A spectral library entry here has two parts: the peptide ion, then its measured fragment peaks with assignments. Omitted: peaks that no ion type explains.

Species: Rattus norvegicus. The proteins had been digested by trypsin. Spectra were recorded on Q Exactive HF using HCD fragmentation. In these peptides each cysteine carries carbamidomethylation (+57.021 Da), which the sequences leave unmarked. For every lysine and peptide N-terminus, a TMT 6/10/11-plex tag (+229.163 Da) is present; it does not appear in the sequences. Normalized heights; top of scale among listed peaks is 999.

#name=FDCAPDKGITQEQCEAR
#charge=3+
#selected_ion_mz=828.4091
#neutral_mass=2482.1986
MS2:
	158.092   41 <y1-17>
	175.119   334 <y1>
	229.128   50 <y2-17>
	230.170   438 <cleaved tag>
	246.156   613 <y2>
	349.245   54 <a1>
	375.198   48 <y3>
	377.238   163 <b1>
	492.266   530 <b2>
	518.207   43 <y4-17>
	646.839   103 <b7(2+)>
	652.294   133 <b3>
	663.289   167 <y5>
	675.351   99 <b8(2+)>
	695.343   52 <a4>
	723.336   245 <b4>
	731.894   210 <b9(2+)>
	732.396   224 <b9(2+) isotope>
	773.409   41 <b10-18(2+)>
	774.905   999 <y11(2+)>
	782.422   134 <b10(2+)>
	822.408   201 <precursor-18(3+)>
	822.736   343 <precursor-17(3+)>
	846.446   100 <b11(2+)>
	880.948   219 <y13(2+)>
	910.969   231 <b12(2+)>
	916.464   110 <y14(2+)>
	920.392   54 <y7>
	935.414   599 <b6>
	974.994   104 <b13(2+)>
	996.482   344 <y15(2+)>
	1021.436   195 <y8>
	1054.000   173 <y16(2+)>
	1111.021   48 <b15-17(2+)>
	1119.541   207 <b15(2+)>
	1134.529   50 <y9>
	1155.053   125 <b16(2+)>
	1155.545   241 <b16(2+) isotope>
	1191.537   102 <y10>
Match probability: 0.99

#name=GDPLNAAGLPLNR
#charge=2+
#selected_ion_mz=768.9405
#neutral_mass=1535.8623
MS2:
	175.119   150 <y1>
	230.170   290 <cleaved tag>
	272.135   47 <y2-17>
	287.193   50 <b1>
	325.188   32 <PLN internal>
	402.219   999 <b2>
	482.274   137 <y4-17>
	499.299   120 <y4>
	612.363   43 <b4>
	669.400   50 <y6>
	726.397   59 <b5>
	740.440   66 <y7>
	759.928   52 <precursor-18(2+)>
	760.427   144 <precursor-17(2+)>
	797.438   39 <b6>
	811.480   38 <y8>
	868.479   42 <b7>
	925.502   155 <b8>
	1010.584   42 <a9>
	1038.580   185 <b9>
	1135.660   653 <y11>
Match probability: 0.99

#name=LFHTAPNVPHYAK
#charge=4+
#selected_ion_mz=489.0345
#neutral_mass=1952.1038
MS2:
	110.072   999 <imm(H)>
	136.076   404 <imm(Y)>
	230.171   832 <cleaved tag>
	311.172   145 <PNV internal>
	314.194   171 <b3(2+)>
	315.260   710 <a1>
	343.255   570 <b1>
	355.714   304 <b4-18(2+)>
	364.717   147 <b4(2+)>
	376.276   925 <y1>
	447.314   438 <y2>
	496.782   159 <b7-18(2+)>
	505.785   201 <b7(2+)>
	529.307   163 <y7(2+)>
	546.310   177 <b8-18(2+)>
	610.376   490 <y3>
	844.487   284 <y5>
Match probability: 0.99